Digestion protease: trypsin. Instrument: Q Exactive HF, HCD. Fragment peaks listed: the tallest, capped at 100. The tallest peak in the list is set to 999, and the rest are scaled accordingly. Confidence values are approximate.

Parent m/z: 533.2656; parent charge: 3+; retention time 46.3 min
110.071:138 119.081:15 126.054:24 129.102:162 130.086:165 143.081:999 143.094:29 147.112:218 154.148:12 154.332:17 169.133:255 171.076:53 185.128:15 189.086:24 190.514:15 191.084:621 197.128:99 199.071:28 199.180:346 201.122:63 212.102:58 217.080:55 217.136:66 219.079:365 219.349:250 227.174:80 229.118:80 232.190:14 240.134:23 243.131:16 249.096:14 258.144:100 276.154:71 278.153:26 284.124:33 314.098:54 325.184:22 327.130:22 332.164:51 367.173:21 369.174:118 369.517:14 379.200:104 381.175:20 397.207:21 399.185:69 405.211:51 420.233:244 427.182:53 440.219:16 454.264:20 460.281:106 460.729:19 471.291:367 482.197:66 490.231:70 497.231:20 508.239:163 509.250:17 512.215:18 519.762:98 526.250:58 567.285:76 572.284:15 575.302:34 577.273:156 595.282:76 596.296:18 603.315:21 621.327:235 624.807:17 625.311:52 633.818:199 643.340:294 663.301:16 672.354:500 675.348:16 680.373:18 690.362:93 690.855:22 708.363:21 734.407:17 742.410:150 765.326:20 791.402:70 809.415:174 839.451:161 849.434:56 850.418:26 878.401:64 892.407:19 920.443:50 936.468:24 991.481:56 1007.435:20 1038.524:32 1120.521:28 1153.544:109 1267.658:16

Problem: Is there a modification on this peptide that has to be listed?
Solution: No, there is none to report.

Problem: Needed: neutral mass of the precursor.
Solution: 1596.775 Da. Working: subtract the proton mass 1.00728 from the m/z, then multiply by 3.

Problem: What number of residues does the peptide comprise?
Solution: 14 residues in total.

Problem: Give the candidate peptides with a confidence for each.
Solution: SMILDTQHPDALEK
Assignment confidence: almost certain

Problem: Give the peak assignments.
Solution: imm(H) 110.071, y(1)-18 129.102, y(1)-17 130.086, y(1) 147.112, a(2) 191.084, b(2) 219.079, y(2)-18 258.144, y(2) 276.154, int(PDA) 284.124, b(3) 332.164, int(TQH) 367.173, int(PDAL) 397.207, y(7)(2+) 405.211, y(4) 460.281, y(8)-17(2+) 460.729, int(DTQH) 482.197, y(9)(2+) 519.762, int(PDALE) 526.250, y(5) 575.302, y(10)(2+) 577.273, y(11)-18(2+) 624.807, y(11)-17(2+) 625.311, y(11)(2+) 633.818, y(6) 672.354, y(12)(2+) 690.362, y(7)-18 791.402, y(7) 809.415, y(8)-17 920.443, y(9) 1038.524, b(10)-18 1120.521, y(10) 1153.544
Probably mixed in: ESDLLETMK, charge 2, m/z 533.26; its peaks: b(2) 217.080, y(2) 278.153, y(3) 379.200, y(4) 508.239, y(5) 621.327, y(6) 734.407, y(7) 849.434, y(8) 936.468